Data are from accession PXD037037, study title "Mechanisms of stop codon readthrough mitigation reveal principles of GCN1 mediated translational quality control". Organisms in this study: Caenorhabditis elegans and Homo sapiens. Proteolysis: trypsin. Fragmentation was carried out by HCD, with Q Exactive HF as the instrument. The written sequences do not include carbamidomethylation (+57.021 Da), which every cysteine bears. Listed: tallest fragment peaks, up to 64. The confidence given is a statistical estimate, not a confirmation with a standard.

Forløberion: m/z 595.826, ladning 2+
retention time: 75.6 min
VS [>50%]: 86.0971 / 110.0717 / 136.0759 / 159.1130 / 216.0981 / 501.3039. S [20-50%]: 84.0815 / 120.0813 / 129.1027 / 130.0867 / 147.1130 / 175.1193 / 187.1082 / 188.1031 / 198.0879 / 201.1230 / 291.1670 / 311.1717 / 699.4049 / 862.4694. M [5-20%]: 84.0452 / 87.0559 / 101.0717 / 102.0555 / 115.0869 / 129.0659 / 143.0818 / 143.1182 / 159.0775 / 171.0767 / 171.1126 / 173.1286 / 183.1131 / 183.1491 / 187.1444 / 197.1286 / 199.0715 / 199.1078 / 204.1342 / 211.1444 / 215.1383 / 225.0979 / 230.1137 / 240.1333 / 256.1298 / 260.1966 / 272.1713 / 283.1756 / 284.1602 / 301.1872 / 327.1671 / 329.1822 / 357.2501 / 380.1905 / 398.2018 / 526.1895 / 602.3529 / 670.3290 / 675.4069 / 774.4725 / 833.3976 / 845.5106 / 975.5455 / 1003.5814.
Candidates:
  NTIYPTPISGK: confident
Theoretical neutral mass: 1189.6343 Da | Bonds covered: 8 of 10 | Source protein: VWFA domain-containing protein (CELE_R193.2, Q9N5F6) | Protein's organism: Caenorhabditis elegans | Order not shown by the fragments: N1-T2, P7-I8
Peaks accounted for: 147.1130 [y1] | 204.1342 [y2] | 291.1670 [y3] | 501.3039 [y5] | 602.3529 [y6] | 699.4049 [y7] | 862.4694 [y8] | 975.5455 [y9] | 216.0981 [b2] | 329.1822 [b3] | 129.1027 [y1-H2O] | 130.0867 [y1-NH3] | 187.1082 [y2-NH3] | 198.0879 [b2-H2O] | 199.0715 [b2-NH3] | 311.1717 [b3-H2O] | 87.0559 [a1] | 188.1031 [a2] | 301.1872 [a3] | 171.1126 [int. PT-CO] | 173.1286 [int. IS-CO] | 183.1131 [int. IS-H2O] | 183.1491 [int. PI-CO] | 187.1444 [int. TI-CO] | 197.1286 [int. TI-H2O] | 199.1078 [int. PT] | 201.1230 [int. IS] | 211.1444 [int. PI] | 215.1383 [int. TI] | 84.0815 [imm(K-NH3)] | 86.0971 [imm(L/I)] | 136.0759 [imm(Y)]